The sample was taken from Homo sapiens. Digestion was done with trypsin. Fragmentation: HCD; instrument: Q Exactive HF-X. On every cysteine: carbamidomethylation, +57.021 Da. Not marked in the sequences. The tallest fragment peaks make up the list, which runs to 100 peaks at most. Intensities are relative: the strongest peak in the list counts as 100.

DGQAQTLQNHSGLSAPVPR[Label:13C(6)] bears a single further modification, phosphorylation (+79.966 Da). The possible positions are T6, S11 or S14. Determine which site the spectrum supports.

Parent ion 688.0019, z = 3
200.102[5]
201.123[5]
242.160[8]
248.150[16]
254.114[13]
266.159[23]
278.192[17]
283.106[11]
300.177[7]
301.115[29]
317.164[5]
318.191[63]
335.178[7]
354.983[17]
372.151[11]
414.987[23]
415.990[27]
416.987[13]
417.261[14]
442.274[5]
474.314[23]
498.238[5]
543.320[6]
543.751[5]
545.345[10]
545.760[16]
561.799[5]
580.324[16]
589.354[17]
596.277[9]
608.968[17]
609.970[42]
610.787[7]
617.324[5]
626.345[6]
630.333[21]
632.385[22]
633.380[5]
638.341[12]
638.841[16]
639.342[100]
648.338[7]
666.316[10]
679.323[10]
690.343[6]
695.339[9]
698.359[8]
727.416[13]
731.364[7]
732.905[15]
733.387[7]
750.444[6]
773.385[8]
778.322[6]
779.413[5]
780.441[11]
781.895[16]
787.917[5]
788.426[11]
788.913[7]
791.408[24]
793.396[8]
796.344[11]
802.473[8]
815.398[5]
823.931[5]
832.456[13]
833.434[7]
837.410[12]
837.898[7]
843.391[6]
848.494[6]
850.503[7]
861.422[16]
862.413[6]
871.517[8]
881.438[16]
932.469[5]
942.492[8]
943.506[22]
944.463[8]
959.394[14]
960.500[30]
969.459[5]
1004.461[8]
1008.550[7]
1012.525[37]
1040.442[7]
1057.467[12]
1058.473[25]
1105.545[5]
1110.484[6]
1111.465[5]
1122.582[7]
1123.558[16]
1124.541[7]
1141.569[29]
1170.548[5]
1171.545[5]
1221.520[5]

The modification resides on S11; written in full, DGQAQTLQNHS[Phospho]GLSAPVPR[Label:13C(6)]. S11 fits y6 at 632.385 and y8 at 802.473; the alternative, S14, fails to. Compatible with y11^2 at 610.787 and y13^2 at 731.364: S11. Not compatible: T6.

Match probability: 95%
What each peak is:
b3	301.115
y4	474.314
y6	632.385
y2	278.192
y14^2	781.895
y16^2	881.438
y14-H3PO4^2	732.905
y16-H3PO4^2	832.456
y15-NH3^2	837.410
b4	372.151
b3-H2O	283.106
y12-NH3^2	666.316
y5	545.345
y14-NH3^2	773.385
y9-H3PO4	871.517
y8	802.473
y10-H3PO4	1008.550
y11^2	610.787
y13^2	731.364
y11-H3PO4^2	561.799